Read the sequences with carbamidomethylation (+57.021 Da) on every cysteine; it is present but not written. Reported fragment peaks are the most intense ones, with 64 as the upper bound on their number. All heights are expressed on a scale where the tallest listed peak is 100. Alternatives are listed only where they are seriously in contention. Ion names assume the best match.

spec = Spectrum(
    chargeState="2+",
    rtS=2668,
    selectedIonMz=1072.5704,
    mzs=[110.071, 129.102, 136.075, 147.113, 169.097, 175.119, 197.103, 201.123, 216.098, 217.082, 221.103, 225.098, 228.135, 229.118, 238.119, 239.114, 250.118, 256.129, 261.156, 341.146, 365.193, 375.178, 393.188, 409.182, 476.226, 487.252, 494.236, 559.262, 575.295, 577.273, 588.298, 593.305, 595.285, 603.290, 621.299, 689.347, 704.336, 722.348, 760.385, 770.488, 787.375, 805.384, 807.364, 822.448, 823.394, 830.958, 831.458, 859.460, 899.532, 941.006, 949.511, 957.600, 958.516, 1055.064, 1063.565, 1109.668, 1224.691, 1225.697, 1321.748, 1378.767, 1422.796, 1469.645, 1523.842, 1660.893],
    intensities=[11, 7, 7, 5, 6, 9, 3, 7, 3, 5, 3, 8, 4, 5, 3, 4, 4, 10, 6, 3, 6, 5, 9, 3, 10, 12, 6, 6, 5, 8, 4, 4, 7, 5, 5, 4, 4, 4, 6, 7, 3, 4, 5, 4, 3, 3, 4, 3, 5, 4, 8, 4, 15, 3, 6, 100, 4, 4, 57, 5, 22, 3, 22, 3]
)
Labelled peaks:
- y1 +R, 175.12
- y7, 770.49
- y8 +E, 899.53
- y10 +PI, 1109.67
- y11 +D, 1224.69
- y12 +P, 1321.75
- y13 +T, 1422.80
- y14 +T, 1523.84
- y15 +H, 1660.89
- y15++, 830.96
- y18++ +PAS, 958.52
- b2 +EV, 229.12
- b6, 621.30
- b7 +T, 722.35
- b8 +T, 823.39
- y15-NH3++, 822.45
- y18-H2O++, 949.51
- b6-H2O, 603.29
- b7-H2O, 704.34
- b8-H2O, 805.38
- a2, 201.12
- a6, 593.31
- parent-H2O++, 1063.57
- internal PA, 169.10
- internal SH-CO, 197.10
- internal HT-H2O, 221.10
- internal SH, 225.10
- internal LN, 228.14
- internal PAS-H2O, 238.12
- internal HT, 239.11
- internal PAS, 256.13
- internal PASH, 393.19
- internal PASHT, 494.24
- internal PASHTT, 595.29
- imm H, 110.07
- y15++ 13C, 831.46
- y11 13C, 1225.70
Best candidate: EVPASHTTPDPIELNALLAR
Assignment confidence: near certain, 99%
Mods: none
Calculated mass: 2143.1273 Da
Precursor error: -0.5 ppm
Explained intensity: 74%
Bond coverage: 10 of 19
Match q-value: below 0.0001
Protein match: UDP-N-acetylmuramoyl-L-alanyl-D-glutamate--2,6-diaminopimelate ligase (murE, A0A2M8MBC5)
Residues whose order the peaks leave open: E1-V2, P3-S5, P11-I12, L14-A19
Looks chimeric with: TDSQYSYLNTLVATTPENK (2+), giving y1 147.11, b2 217.08, y2 261.16, y4 487.25, y5 588.30, y6 689.35, y7 760.39

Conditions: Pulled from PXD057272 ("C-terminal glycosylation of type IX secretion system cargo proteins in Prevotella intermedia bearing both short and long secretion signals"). In terms of species, the sample is from Prevotella intermedia ATCC 25611 = DSM 20706. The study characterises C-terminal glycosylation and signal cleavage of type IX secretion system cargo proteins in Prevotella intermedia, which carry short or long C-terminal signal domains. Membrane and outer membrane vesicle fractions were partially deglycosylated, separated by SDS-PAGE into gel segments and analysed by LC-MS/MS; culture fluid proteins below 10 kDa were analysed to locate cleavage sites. Recorded for this sample: strain: ATCC 25611; medium: brain-heart infusion and tryptic soy broth with hemin, vitamin K and cysteine; time: 24 h growth. Digestion: trypsin. Tandem mass spectra were obtained on Orbitrap Fusion Lumos.